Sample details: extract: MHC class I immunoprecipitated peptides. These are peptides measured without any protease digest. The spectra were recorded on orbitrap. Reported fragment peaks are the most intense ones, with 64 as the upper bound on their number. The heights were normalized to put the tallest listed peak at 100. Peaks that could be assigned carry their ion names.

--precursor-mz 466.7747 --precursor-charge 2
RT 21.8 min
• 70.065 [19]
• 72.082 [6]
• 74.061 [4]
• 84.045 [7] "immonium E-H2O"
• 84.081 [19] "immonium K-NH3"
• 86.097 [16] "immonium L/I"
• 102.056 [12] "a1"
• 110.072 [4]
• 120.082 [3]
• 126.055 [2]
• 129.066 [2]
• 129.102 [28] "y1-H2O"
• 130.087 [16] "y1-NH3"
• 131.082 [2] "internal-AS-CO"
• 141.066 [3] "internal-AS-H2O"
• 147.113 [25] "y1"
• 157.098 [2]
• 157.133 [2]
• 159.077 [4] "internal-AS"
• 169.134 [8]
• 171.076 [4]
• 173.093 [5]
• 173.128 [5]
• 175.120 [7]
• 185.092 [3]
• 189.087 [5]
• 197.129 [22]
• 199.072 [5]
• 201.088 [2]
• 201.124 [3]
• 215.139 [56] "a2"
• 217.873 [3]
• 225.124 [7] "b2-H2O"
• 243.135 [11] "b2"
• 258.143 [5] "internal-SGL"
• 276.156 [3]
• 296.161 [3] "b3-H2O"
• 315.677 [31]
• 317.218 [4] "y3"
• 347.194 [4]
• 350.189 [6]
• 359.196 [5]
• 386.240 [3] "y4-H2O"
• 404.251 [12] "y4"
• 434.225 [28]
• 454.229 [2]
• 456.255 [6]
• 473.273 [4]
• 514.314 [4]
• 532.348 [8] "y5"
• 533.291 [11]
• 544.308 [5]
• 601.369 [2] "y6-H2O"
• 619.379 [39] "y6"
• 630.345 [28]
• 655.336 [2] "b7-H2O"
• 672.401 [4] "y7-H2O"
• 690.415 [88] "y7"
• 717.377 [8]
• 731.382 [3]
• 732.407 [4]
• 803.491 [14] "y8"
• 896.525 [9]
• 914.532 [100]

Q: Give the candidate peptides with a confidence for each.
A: ELASKSGLK (99%)

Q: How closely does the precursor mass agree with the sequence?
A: The expected m/z is 466.7742, making the error +1.1 ppm.